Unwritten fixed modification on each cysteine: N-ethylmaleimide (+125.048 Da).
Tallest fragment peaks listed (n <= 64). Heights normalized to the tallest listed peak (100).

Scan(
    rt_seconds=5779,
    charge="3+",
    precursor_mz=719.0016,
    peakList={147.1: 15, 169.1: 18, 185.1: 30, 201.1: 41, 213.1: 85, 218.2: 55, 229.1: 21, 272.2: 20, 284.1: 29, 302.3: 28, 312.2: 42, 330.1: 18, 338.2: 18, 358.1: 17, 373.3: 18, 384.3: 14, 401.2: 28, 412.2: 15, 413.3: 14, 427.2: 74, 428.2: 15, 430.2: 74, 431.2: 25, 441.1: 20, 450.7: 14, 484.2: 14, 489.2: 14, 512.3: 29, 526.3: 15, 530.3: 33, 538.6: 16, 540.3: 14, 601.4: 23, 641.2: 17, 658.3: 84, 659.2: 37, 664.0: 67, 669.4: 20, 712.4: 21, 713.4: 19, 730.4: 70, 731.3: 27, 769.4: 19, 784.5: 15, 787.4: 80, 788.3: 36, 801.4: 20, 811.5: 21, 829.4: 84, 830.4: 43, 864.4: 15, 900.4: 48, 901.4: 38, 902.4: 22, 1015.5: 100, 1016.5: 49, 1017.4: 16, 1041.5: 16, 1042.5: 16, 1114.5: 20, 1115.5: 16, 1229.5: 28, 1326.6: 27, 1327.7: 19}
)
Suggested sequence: GPFVEAEVPDVDLECPDAK
Certainty: 0.99
PTMs: only the fixed ones
Formula: C95H143N21O34S
Error: +0.1 ppm
Neutral mass: 2153.983 Da
Stretches of unproven order: G1-F3, P16-D17
Fragment matches:
ion	m/z
y8	1015.5
y5	658.3
b8	829.4
y6	787.4
y4	430.2
b7	730.4
y11 2+	664.0
y2	218.2
y8 iso1	1016.5
y7	900.4
b8 iso1	830.4
y2-NH3 or b4 2+	201.1
y5 iso1	659.2
y6 iso1	788.3
b5	530.3
b5-H2O or b10-H2O 2+	512.3
b3-H2O	284.1
b3	302.3
b4	401.2
y10	1229.5
b7 iso1	731.3
y11	1326.6
y4 iso1	431.2
b6	601.4
b8-H2O	811.5
b7-H2O	712.4
y9	1114.5
a8	801.4
y11 iso1	1327.7
a4	373.3
b10	1041.5
y9 iso1	1115.5
y1	147.1
y4-H2O	412.2
y7 2+	450.7

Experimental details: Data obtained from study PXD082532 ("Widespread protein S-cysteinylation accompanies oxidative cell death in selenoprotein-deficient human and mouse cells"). The study covers Homo sapiens and Mus musculus. Sample details: extract: in-gel tryptic digest. Digestion of the proteins employed trypsin. Mass spectrometer Orbitrap Fusion Lumos, fragmentation HCD. The fragment scans are low resolution (about ±0.5 m/z).